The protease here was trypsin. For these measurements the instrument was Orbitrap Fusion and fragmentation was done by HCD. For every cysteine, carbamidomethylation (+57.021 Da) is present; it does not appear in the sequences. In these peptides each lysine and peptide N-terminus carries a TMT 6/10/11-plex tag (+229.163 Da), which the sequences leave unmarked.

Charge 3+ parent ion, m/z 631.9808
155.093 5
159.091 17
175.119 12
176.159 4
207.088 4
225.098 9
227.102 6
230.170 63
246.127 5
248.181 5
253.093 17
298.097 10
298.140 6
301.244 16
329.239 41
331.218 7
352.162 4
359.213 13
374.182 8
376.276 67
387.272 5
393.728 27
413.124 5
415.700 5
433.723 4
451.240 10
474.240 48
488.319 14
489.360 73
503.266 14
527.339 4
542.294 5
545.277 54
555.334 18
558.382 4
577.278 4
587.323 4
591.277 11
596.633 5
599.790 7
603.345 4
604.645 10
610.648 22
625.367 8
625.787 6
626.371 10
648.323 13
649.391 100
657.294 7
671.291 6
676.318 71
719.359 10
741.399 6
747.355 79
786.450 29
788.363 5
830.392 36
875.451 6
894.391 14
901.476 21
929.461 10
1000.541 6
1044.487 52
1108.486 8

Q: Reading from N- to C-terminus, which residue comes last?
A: Lysine (K)

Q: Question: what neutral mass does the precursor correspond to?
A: 1892.921 Da, where the mass equals 3 times (m/z − 1.00728).

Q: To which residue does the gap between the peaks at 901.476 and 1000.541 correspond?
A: The difference is 99.065, which corresponds to valine (V), residue mass 99.068.

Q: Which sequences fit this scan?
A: EDAMAM[+15.9949]VDHCLK
How sure: 99%

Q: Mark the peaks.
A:
649.391,y3
747.355,b5
489.360,y2
676.318,b4
376.276,y1
230.170,intact tag
545.277,b3
1044.487,b8-CH4SO
474.240,b2
830.392,b6-CH4SO
786.450,y4
393.728,y4(2+)
610.648,prec-CH4SO(3+)
901.476,y5
253.093,int(DH)
894.391,b6
359.213,b1
648.323,a4
451.240,y5(2+)
929.461,b7-CH4SO
719.359,a5
298.097,int(HC)
225.098,int(DH-CO)
1108.486,b8
331.218,a1
1000.541,y6
413.124,int(DHC)
352.162,int(VDH)

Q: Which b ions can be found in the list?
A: b1, b2, b3, b4, b5, b6 and b8.

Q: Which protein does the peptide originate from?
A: Matrin-3 (Matr3, P43244), residues 543 to 554.

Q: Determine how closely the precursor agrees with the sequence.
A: Compared with the calculated m/z (631.9806), the error amounts to +0.3 ppm.